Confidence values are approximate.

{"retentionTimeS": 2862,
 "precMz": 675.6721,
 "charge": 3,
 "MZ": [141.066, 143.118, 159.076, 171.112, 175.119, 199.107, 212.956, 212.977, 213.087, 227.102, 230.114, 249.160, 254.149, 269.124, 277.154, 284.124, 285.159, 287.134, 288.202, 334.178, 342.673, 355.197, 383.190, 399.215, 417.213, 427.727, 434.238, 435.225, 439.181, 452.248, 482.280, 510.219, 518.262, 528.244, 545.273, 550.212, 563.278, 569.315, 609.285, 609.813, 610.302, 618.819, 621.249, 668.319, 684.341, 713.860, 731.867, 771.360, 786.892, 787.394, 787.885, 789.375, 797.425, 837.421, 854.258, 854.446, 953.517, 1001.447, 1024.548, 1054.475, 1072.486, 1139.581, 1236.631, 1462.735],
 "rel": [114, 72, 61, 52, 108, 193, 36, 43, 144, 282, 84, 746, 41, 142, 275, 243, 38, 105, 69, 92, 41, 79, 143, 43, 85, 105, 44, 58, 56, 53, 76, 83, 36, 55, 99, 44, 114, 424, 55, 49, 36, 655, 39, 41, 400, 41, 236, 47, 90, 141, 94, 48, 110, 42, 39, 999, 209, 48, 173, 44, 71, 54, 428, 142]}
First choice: YLGTQPEPDAVGLDSGHIR, very high
Modifications: none | Elemental formula: C88H137N25O30 | Calculated monoisotopic mass: 2023.9963 Da | Error: -0.9 ppm | Bond coverage: 15 of 18 | Source protein: Thiosulfate sulfurtransferase (TST, P00586) | Residues: 188-206 | Protein's organism: Bos taurus | Stretches of unproven order: Y1-L2, P6-E7, G16-H17
Annotated peaks:
175.119	y1 +R
288.202	y2 +I
482.280	y4 +GH
569.315	y5 +S
285.159	y5²⁺
684.341	y6 +D
342.673	y6²⁺
797.425	y7 +L
399.215	y7²⁺
854.446	y8 +G
427.727	y8²⁺
953.517	y9 +V
1024.548	y10 +A
1139.581	y11 +D
1236.631	y12 +P
618.819	y12²⁺
1462.735	y14 +PE
731.867	y14²⁺
277.154	b2 +YL
334.178	b3 +G
435.225	b4 +T
563.278	b5 +Q
789.375	b7 +PE
1001.447	b9 +PD
1072.486	b10 +A
837.421	y8-NH3
609.813	y12-H2O²⁺
610.302	y12-NH3²⁺
786.892	y15-H2O²⁺
787.394	y15-NH3²⁺
417.213	b4-H2O
545.273	b5-H2O
771.360	b7-H2O
1054.475	b10-H2O
249.160	a2
141.066	GT-H2O internal
143.118	LG-CO internal
159.076	GT internal
171.112	LG internal
199.107	PE-CO internal
213.087	PD internal
227.102	PE internal
230.114	TQ internal
269.124	GTQ-H2O internal
284.124	PDA internal
287.134	GTQ internal
383.190	PDAV internal
439.181	PEPD internal
510.219	PEPDA internal
609.285	PEPDAV internal

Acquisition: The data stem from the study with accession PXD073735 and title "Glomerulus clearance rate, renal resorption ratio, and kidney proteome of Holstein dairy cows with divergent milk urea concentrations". Species sampled: Bos taurus. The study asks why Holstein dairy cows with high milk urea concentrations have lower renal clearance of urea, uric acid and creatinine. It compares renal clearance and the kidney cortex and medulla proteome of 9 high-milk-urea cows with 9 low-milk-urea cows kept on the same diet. Conditions of this sample: strain: German Holstein; material: kidney cortex and medulla; medium: total mixed ration, 15% crude protein. Protease: trypsin. Analysis was carried out on Q Exactive HF.